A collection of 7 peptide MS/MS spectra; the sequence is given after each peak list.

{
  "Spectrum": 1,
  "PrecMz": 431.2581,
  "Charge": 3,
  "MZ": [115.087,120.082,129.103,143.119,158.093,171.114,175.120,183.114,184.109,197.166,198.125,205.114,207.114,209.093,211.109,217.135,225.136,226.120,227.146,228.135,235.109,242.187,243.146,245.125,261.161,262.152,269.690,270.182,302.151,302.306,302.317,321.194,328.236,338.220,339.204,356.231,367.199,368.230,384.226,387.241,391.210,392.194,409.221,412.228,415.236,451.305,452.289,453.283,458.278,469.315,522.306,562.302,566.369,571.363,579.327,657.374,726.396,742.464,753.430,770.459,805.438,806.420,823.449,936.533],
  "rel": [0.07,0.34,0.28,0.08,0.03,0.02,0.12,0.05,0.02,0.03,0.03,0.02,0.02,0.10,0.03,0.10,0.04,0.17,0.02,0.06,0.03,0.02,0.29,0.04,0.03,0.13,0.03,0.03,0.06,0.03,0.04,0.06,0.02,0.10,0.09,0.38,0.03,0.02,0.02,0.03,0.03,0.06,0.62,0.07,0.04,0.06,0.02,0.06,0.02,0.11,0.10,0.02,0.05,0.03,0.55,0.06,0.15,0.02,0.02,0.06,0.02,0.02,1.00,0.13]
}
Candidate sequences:
* INKIPFGIFSR (very strong)
Molecular formula: C62H98N16O14
From protein: Leucine-rich repeat protein SHOC-2 (SHOC2, A6QLV3)
Protein's organism: Bos taurus
Fragment assignments: 175.120 y1, 262.152 y2, 409.221 y3, 205.114 y3²⁺, 522.306 y4, 579.327 y5, 726.396 y6, 823.449 y7, 412.228 y7²⁺, 936.533 y8, 228.135 b2, 356.231 b3, 469.315 b4, 566.369 b5, 770.459 b7, 158.093 y1-NH3, 245.125 y2-NH3, 391.210 y3-H2O, 392.194 y3-NH3, 562.302 y5-NH3, 805.438 y7-H2O, 806.420 y7-NH3, 211.109 b2-NH3, 338.220 b3-H2O, 339.204 b3-NH3, 451.305 b4-H2O, 452.289 b4-NH3, 753.430 b7-NH3, 328.236 a3, 742.464 a7, 143.119 internal GI-CO, 171.114 internal GI, 207.114 internal FS-CO, 235.109 internal FS, 242.187 internal KI, 243.146 internal NK, 261.161 internal IF, 302.151 internal PFG, 415.236 internal IPFG, 453.283 internal NKIP, 120.082 immonium F

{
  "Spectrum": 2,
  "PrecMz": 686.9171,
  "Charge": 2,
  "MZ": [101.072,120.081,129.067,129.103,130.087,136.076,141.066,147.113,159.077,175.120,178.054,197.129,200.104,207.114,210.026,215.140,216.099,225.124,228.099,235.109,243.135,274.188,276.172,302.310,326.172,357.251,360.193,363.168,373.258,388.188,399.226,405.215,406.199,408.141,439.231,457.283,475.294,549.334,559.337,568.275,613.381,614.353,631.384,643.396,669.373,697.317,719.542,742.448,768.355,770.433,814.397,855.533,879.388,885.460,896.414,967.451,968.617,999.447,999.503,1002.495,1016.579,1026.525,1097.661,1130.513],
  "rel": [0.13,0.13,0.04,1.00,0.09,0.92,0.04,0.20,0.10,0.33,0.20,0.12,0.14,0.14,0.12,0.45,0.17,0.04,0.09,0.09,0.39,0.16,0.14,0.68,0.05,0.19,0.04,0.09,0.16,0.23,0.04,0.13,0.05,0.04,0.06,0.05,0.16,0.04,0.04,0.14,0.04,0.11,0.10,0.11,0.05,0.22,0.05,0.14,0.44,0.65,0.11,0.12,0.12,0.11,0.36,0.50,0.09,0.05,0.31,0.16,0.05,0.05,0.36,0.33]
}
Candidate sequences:
* FKELLKQEPLK (very strong)
Molecular formula: C65H109N15O17
From protein: NACHT, LRR and PYD domains-containing protein 9 (NLRP9, Q288C4)
Protein's organism: Bos taurus
Fragment assignments: 147.113 y1, 357.251 y3, 614.353 y5, 742.448 y6, 855.533 y7, 968.617 y8, 1097.661 y9, 549.334 y9²⁺, 613.381 y10²⁺, 276.172 b2, 405.215 b3, 631.384 b5, 1016.579 b8, 129.103 y1-H2O, 130.087 y1-NH3, 388.188 b3-NH3, 101.072 immonium Q, 120.081 immonium F

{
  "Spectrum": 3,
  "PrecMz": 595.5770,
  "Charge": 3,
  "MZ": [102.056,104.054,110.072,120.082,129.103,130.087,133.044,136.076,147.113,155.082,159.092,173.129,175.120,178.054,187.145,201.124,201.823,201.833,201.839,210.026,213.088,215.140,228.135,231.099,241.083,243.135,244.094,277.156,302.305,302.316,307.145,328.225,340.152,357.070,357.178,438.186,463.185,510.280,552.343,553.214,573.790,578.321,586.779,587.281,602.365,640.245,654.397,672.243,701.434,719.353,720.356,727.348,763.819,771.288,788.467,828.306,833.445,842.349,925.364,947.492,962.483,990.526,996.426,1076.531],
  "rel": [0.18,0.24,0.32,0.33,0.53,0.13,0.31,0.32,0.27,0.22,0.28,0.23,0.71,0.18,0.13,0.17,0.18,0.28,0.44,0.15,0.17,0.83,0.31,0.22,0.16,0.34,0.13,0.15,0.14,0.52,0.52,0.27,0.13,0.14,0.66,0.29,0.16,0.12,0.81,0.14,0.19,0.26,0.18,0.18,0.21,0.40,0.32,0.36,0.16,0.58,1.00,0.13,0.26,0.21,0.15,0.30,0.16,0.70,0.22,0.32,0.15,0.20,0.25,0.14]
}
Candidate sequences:
* EEC[Carbamidomethyl]DRLGPGMSDMC[Carbamidomethyl]K (very strong)
Molecular formula: C68H113N21O27S4
From protein: Prosaposin (PSAP, P26779)
Protein's organism: Bos taurus
Fragment assignments: 147.113 y1, 307.145 y2, 438.186 y3, 553.214 y4, 640.245 y5, 771.288 y6, 828.306 y7, 925.364 y8, 463.185 y8²⁺, 763.819 y13²⁺, 129.103 y1-H2O, 130.087 y1-NH3, 241.083 b2-H2O, 672.243 b5-H2O, 842.349 b7-H2O, 996.426 b9-H2O, 102.056 a1, 231.099 a2, 104.054 immonium M, 133.044 immonium C(cam)

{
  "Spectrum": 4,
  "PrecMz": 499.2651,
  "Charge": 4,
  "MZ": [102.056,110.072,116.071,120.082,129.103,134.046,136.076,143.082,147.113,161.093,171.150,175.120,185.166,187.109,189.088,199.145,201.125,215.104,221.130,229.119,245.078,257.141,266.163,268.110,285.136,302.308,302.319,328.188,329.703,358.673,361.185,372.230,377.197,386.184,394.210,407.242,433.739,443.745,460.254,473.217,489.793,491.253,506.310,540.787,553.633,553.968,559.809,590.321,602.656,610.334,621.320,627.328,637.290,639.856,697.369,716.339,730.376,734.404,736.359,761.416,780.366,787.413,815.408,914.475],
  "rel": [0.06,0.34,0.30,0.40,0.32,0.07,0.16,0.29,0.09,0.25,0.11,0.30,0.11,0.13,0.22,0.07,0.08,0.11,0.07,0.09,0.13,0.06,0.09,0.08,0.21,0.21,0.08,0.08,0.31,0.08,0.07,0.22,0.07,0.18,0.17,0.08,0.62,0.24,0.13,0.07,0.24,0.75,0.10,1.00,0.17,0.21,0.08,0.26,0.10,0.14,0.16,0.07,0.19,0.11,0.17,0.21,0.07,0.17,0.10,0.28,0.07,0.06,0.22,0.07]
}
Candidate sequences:
* STFHKDVVVDLVC[Carbamidomethyl]YRR (very strong)
Molecular formula: C88H140N26O25S
Fragment assignments: 175.120 y1, 377.197 y5²⁺, 433.739 y6²⁺, 491.253 y7²⁺, 540.787 y8²⁺, 590.321 y9²⁺, 639.856 y10²⁺, 697.369 y11²⁺, 761.416 y12²⁺, 553.633 y13³⁺, 602.656 y14³⁺, 189.088 b2, 473.217 b4, 716.339 b6, 358.673 b6²⁺, 815.408 b7, 914.475 b8, 637.290 y4-NH3, 736.359 y5-NH3, 161.093 a2, 787.413 a7, 171.150 internal VV-CO, 187.109 internal DV-CO, 199.145 internal VV, 201.125 internal DL-CO, 215.104 internal DV, 229.119 internal DL, 257.141 internal FH-CO, 266.163 internal HK, 285.136 internal FH, 328.188 internal VDL, 386.184 internal TFH, 110.072 immonium H, 120.082 immonium F, 136.076 immonium Y, 553.968 y13³⁺ M+1

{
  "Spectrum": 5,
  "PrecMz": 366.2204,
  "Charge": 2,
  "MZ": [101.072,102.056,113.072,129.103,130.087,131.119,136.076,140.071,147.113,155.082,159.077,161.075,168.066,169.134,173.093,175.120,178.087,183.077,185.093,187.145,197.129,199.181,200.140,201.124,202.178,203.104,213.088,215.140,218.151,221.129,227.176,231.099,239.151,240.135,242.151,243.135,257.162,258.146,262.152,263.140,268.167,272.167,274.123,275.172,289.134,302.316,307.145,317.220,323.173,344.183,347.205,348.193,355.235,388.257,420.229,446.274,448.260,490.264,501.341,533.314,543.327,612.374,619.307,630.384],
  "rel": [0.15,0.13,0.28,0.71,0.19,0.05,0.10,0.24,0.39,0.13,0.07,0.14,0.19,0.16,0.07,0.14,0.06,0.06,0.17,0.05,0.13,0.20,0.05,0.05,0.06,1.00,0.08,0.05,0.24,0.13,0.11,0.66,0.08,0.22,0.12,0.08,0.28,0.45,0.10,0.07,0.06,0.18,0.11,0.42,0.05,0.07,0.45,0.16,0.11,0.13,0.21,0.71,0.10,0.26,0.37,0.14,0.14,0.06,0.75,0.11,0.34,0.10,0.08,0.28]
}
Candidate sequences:
* TLAEVAK (strong)
Molecular formula: C32H58N8O11
From protein: Inositol 1,4,5-trisphosphate-gated calcium channel ITPR2 (ITPR2, Q8WN96)
Protein's organism: Bos taurus
Fragment assignments: 147.113 y1, 218.151 y2, 317.220 y3, 630.384 y6, 215.140 b2, 129.103 y1-H2O, 130.087 y1-NH3, 200.140 y2-H2O, 201.124 y2-NH3, 612.374 y6-H2O, 197.129 b2-H2O, 268.167 b3-H2O, 187.145 a2, 102.056 immonium E

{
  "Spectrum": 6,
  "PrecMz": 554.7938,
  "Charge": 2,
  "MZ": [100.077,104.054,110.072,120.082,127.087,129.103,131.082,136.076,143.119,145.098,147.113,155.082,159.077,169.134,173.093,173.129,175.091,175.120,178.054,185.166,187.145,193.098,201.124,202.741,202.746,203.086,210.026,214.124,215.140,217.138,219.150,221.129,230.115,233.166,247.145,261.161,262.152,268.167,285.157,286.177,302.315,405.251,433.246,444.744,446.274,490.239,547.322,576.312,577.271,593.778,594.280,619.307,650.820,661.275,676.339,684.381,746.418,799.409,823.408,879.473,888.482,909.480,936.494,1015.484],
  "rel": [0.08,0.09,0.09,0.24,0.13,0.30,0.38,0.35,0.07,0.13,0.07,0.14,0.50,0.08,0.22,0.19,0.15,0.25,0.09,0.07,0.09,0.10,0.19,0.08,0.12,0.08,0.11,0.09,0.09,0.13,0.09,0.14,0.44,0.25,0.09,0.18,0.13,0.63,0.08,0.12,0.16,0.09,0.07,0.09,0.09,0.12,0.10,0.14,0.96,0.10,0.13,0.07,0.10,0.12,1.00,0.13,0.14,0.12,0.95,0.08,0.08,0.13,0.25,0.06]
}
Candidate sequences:
* ATLFVSNNSR (very strong)
Molecular formula: C47H77N15O16
From protein: Chronophin (PDXP, Q3ZBF9)
Protein's organism: Bos taurus
Fragment assignments: 175.120 y1, 262.152 y2, 490.239 y4, 577.271 y5, 676.339 y6, 823.408 y7, 936.494 y8, 173.093 b2, 286.177 b3, 433.246 b4, 155.082 b2-H2O, 268.167 b3-H2O, 145.098 a2, 405.251 a4, 187.145 internal TL-CO, 215.140 internal TL, 219.150 internal FV-CO, 233.166 internal LF-CO, 247.145 internal FV, 261.161 internal LF, 120.082 immonium F

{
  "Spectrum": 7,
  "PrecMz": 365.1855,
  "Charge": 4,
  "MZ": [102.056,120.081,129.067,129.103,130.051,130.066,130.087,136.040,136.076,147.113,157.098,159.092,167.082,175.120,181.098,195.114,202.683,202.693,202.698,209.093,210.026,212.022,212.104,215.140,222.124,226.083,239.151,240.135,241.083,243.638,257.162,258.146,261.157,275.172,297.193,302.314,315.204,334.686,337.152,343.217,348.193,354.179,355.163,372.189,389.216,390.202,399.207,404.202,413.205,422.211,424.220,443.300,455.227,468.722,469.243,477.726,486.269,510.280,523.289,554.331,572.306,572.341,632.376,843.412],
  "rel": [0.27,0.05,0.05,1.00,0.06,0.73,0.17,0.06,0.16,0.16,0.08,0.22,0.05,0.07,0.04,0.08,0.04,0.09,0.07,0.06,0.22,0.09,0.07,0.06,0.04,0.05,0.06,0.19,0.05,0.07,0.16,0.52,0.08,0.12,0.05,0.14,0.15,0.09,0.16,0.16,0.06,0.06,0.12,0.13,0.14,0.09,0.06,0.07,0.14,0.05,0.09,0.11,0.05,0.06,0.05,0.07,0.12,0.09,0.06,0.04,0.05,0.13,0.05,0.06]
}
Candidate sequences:
* EKNRWEEPNQK (very strong)
Molecular formula: C62H96N20O21
Fragment assignments: 147.113 y1, 275.172 y2, 389.216 y3, 195.114 y3²⁺, 486.269 y4, 243.638 y4²⁺, 258.146 b2, 372.189 b3, 843.412 b6, 422.211 b6²⁺, 129.103 y1-H2O, 130.087 y1-NH3, 257.162 y2-H2O, 469.243 y4-NH3, 240.135 b2-H2O, 354.179 b3-H2O, 355.163 b3-NH3, 510.280 b4-H2O, 413.205 b6-H2O²⁺, 477.726 b7-H2O²⁺, 102.056 a1, 159.092 immonium W

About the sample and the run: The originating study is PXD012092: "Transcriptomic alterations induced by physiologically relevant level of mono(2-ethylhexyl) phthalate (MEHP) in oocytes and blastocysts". The specimen is from Bos taurus. Conditions of this sample: material: in vitro matured oocytes (pool of 200). Proteolysis was carried out with trypsin. The mass spectrometer used for acquisition was Q Exactive.